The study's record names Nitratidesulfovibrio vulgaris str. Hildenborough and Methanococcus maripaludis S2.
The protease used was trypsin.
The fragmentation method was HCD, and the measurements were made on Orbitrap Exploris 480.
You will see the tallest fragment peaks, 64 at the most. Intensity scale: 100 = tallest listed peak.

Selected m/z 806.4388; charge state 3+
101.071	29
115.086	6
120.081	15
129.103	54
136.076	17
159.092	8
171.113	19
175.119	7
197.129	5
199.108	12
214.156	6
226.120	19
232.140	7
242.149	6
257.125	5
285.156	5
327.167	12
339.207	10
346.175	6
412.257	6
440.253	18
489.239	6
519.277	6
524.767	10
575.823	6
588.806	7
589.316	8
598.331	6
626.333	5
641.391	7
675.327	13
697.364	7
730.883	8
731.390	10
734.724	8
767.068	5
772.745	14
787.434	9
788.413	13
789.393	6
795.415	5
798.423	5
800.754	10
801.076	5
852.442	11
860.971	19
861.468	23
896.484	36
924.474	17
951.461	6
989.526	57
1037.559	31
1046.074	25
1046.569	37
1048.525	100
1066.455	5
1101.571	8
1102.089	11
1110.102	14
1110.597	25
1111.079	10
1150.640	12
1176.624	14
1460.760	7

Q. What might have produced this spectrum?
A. TPQLWAFLNGLKPYLWQEGR [99%]

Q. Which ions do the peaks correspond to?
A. 175.119 y1 +R, 232.140 y2 +G, 489.239 y4 +QE, 675.327 y5 +W, 788.413 y6 +L, 951.461 y7 +Y, 1048.525 y8 +P, 524.767 y8^2+, 1176.624 y9 +K, 588.806 y9^2+, 1460.760 y12 +NGL, 730.883 y12^2+, 787.434 y13^2+ +L, 860.971 y14^2+ +F, 896.484 y15^2+ +A, 989.526 y16^2+ +W, 1046.074 y17^2+ +L, 1110.102 y18^2+ +Q, 199.108 b2 +TP, 327.167 b3 +Q, 440.253 b4 +L, 626.333 b5 +W, 697.364 b6 +A, 852.442 y14-17^2+, 1037.559 y17-17^2+, 1101.571 y18-17^2+, 171.113 a2, 412.257 a4, 800.754 precursor-17^3+, 214.156 int(QL-28), 226.120 int(PQ), 242.149 int(QL), 285.156 int(LNG), 339.207 int(PQL), 101.071 immonium Q, 120.081 immonium F, 136.076 immonium Y, 159.092 immonium W, 731.390 y12^2+ isotope, 861.468 y14^2+ isotope, 1046.569 y17^2+ isotope, 1110.597 y18^2+ isotope

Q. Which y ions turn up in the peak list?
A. y1, y2, y4, y5, y6, y7, y8, y9, y12, y13, y14, y15, y16, y17 and y18.

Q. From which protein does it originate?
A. Extracellular solute-binding protein, putative (DVU_2779, Q727S6, Nitratidesulfovibrio vulgaris), residues 289 to 308.

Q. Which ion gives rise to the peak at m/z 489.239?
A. You are looking at y4 at m/z 489.239, which corresponds to the last 4 residues (QEGR), charge 1+.

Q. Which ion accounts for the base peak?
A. m/z 1048.525 is identified as y8, representing the last 8 residues (PYLWQEGR), charge 1+.